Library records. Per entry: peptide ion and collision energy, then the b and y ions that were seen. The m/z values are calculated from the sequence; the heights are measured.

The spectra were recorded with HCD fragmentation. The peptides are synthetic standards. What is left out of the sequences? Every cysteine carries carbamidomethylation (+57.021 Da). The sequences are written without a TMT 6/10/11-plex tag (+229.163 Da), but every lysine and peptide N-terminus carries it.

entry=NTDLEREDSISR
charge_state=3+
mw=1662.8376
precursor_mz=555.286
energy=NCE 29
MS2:
175.1190[8] [y1]
262.1510[2] [y2]
431.7225[11] [y7++]
445.2608[1] [b2]
462.2671[15] [y4]
479.7614[4] [b6++]
544.2827[5] [b7++]
552.7858[100] [y9++]
560.2878[45] [b3]
577.2940[5] [y5]
601.7961[30] [b8++]
645.3122[7] [b9++]
660.8231[1] [y11++]
673.3718[5] [b4]
701.8542[8] [b10++]
706.3366[4] [y6]
745.3702[14] [b11++]
802.4144[4] [b5]

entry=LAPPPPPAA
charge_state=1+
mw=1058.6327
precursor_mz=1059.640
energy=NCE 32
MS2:
258.1448[14] [y3]
343.2543[12] [b1]
355.1976[52] [y4]
414.2914[40] [b2]
452.2504[100] [y5]
511.3441[31] [b3]
549.3031[69] [y6]
608.3969[5] [b4]
646.3559[74] [y7]
705.4497[2] [b5]
717.3930[3] [y8]

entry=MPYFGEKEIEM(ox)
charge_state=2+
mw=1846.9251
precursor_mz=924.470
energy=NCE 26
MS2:
361.2107[100] [b1]
458.2635[4] [b2]
540.7759[3] [y7++]
621.3268[9] [b3]
656.3622[6] [b7++]
720.8835[25] [b8++]
744.3681[31] [y10++]
768.3952[12] [b4]
777.4255[32] [b9++]
841.9468[87] [b10++]
894.4804[12] [y5]
954.4592[10] [b6]
1080.5444[19] [y7]
1227.6129[7] [y8]
1390.6761[3] [y9]
1440.7598[5] [b8]
1487.7290[69] [y10]